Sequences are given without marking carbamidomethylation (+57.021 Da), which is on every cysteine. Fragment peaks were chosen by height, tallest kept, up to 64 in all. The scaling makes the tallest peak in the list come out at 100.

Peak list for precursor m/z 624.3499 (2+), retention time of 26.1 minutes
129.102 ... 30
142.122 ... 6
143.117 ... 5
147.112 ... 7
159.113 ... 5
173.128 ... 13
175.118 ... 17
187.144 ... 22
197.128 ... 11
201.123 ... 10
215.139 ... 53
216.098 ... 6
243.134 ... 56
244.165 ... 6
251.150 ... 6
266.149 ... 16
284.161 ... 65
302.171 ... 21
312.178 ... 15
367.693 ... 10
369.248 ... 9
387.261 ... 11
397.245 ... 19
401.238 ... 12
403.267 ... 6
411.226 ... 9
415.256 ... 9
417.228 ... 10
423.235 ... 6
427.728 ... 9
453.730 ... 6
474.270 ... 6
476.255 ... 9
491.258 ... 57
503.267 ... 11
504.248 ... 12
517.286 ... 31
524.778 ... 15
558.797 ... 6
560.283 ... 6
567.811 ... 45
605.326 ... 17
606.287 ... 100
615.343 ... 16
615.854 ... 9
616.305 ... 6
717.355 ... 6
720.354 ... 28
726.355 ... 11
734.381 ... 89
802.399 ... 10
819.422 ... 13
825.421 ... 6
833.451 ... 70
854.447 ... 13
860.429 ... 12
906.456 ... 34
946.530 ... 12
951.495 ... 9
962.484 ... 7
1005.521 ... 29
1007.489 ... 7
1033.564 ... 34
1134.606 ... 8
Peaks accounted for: 606.287 (y6), 734.381 (y7), 833.451 (y8), 284.161 (b3-H2O), 491.258 (y5), 215.139 (b2), 567.811 (y11 2+), 1033.564 (y10), 517.286 (y10 2+), 187.144 (a2), 302.171 (b3), 397.245 (b4-H2O), 175.118 (y1), 615.343 (p-H2O 2+), 173.128 (internal-SI-CO), 946.530 (y9), 401.238 (internal-TSIV), 197.128 (b2-H2O), 387.261 (a4), 417.228 (y8 2+), 201.123 (internal-SI), 367.693 (y7 2+), 415.256 (b4), 1134.606 (y11), 717.355 (y7-NH3)
Proposed peptides:
#1 ITSIVKDSSAAR (secure)
Mods: none
Chemical formula: C52H94N16O19
Explained intensity: 61%
Bonds covered: 8 of 11
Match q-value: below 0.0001
From protein: Syntenin-1 (SDCBP, O00560)
Protein positions: 218-229
Protein's organism: Homo sapiens
Precursor neutral mass: 1246.685 Da
Stretches of unproven order: S8-A11
Looks chimeric with: LEVSVDSDQKK (2+), giving 147.112 (y1), 243.134 (b2), 403.267 (y3), 605.326 (y5), 720.354 (y6), 819.422 (y7), 906.456 (y8), 1005.521 (y9)

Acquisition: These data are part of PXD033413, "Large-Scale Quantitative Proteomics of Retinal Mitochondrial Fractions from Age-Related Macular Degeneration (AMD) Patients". In terms of species, the sample is from Homo sapiens. Conditions of this sample: material: retinal pigment epithelium, organelle-enriched fraction; clinical group: early AMD (Minnesota Grading System stage 2). Protein digestion was performed with trypsin. The experiment used Orbitrap Fusion Lumos as its mass spectrometer.